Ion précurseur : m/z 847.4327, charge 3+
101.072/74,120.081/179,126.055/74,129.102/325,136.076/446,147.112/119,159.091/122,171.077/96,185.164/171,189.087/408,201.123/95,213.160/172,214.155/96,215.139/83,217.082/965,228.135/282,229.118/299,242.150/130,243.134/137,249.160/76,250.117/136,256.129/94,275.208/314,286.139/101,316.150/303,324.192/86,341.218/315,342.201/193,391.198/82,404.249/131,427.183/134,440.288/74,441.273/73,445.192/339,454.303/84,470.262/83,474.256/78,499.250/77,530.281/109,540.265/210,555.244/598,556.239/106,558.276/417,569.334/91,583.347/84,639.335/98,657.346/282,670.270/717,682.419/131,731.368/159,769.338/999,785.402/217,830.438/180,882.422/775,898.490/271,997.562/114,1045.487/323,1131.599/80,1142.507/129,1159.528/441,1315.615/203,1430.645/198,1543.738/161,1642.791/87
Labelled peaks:
147.11 → y1 +K
275.21 → y2 +K
404.25 → y3 +E
555.24 → y4 +C[+47.9847]
670.27 → y5 +D
769.34 → y6 +V
882.42 → y7 +L
1045.49 → y8 +Y
1159.53 → y9 +N
1315.62 → y11 +GV
1430.65 → y12 +D
1543.74 → y13 +I
1642.79 → y14 +V
217.08 → b2 +SE
316.15 → b3 +V
445.19 → b4 +E
558.28 → b5 +L
657.35 → b6 +V
785.40 → b7 +Q
898.49 → b8 +I
997.56 → b9 +V
129.10 → y1-18
1142.51 → y9-17
427.18 → b4-18
540.27 → b5-18
639.34 → b6-18
189.09 → a2
530.28 → a5
185.16 → int LV-28
201.12 → int EV-28
213.16 → int LV
214.16 → int QI-28
215.14 → int EL-28
228.14 → int VQ
229.12 → int EV
242.15 → int QI
243.13 → int EL
286.14 → int IDG
324.19 → int VEL-18
341.22 → int LVQ
342.20 → int VEL
391.20 → int NYL
440.29 → int VQIV
441.27 → int VELV
454.30 → int LVQI
470.26 → int ELVQ
101.07 → Imm-Q
136.08 → Imm-Y
Shortlist:
* SEVELVQIVIDGVNYLVDC[+47.9847]EKK 90%
Formula: C110H182N26O40S
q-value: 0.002
Protein's organism: Mus musculus
Residues whose order the peaks leave open: S1-E2, G12-V13

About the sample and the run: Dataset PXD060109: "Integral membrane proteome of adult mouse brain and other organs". Species of origin: Mus musculus. Experimental condition: genotype: wild type; material: skeletal muscle; extract: integral membrane fraction (carbonate-extracted); time: adult. The proteins had been digested by trypsin.